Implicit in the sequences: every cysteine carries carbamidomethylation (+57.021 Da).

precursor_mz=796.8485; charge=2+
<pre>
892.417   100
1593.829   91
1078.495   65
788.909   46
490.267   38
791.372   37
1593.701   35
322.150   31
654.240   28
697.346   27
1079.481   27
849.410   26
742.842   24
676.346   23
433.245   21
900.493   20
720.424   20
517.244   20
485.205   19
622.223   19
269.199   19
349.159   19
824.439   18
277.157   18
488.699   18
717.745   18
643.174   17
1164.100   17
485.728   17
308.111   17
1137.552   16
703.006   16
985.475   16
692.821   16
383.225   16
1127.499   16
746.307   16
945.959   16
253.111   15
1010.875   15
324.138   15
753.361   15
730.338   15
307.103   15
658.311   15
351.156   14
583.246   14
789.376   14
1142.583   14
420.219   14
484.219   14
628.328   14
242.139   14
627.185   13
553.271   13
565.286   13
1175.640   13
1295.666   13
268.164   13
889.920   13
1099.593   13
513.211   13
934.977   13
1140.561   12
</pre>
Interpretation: GYMYWTDWGTNAK
Match probability: 99%
Not ruled out: none close
Modified residues: none | Formula: C74H97N17O21S | Calculated mass: 1591.6766 Da | Mass error: +3.7 ppm | Bonds covered: 6 of 12 | Neutral mass: 1591.682 Da | Residues whose order the peaks leave open: G1-Y4, T10-K13
Assigned peaks: 324.138 is a(3)+, 433.245 is y(4)+, 490.267 is y(5)+, 676.346 is y(6)+, 791.372 is y(7)+, 892.417 is y(8)+, 1078.495 is y(9)+

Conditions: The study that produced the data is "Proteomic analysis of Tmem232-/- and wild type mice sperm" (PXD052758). Sample: Mus musculus. Sample details: material: sperm from caudal epididymis; time: 8 weeks old; multiplexed genotypes: Tmem232 knockout and wild type. The digestion used trypsin. Spectra from timsTOF Pro. Where isotope peaks gave a fragment's charge, it was converted to its singly charged m/z.